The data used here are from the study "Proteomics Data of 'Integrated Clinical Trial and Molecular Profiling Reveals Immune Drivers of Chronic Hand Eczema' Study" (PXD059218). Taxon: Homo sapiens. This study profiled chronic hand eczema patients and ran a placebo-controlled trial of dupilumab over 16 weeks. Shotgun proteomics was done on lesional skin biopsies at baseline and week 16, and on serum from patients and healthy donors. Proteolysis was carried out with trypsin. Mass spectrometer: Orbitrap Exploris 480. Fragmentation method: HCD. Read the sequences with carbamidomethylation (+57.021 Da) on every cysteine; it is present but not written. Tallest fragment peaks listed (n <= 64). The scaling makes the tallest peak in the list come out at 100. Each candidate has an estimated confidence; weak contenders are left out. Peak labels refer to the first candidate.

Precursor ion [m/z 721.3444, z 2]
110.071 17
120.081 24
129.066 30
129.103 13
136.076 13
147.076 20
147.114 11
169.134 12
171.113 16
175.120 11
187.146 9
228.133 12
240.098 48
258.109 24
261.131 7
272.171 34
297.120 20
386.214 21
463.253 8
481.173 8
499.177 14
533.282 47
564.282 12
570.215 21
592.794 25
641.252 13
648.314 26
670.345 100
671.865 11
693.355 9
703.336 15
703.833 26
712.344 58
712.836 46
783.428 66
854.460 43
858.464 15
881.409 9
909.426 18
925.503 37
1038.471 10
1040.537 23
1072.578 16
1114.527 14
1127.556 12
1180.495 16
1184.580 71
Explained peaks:
175.120: y1 +R
272.171: y2 +P
386.214: y3 +N
533.282: y4 +F
670.345: y5 +H
783.428: y6 +L
854.460: y7 +A
925.503: y8 +A
463.253: y8^2
1040.537: y9 +D
1127.556: y10 +S
564.282: y10^2
1184.580: y11 +G
592.794: y11^2
258.109: b2 +EQ
648.314: y12-17^2
240.098: b2-18
297.120: b3-18
499.177: b5-18
570.215: b6-18
641.252: b7-18
1038.471: b10-18
712.344: precursor-18^2
712.836: precursor-17^2
110.071: immonium H
120.081: immonium F
Assignment: EQGSDAALHFNPR - near certain, 99%
Calculated monoisotopic mass: 1440.6746 Da; Mass error: -0.2 ppm; Matched intensity: 73%; Backbone bonds with an ion: 11 of 12; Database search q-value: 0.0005; Source protein: Galectin-7 (LGALS7, P47929); Species: Homo sapiens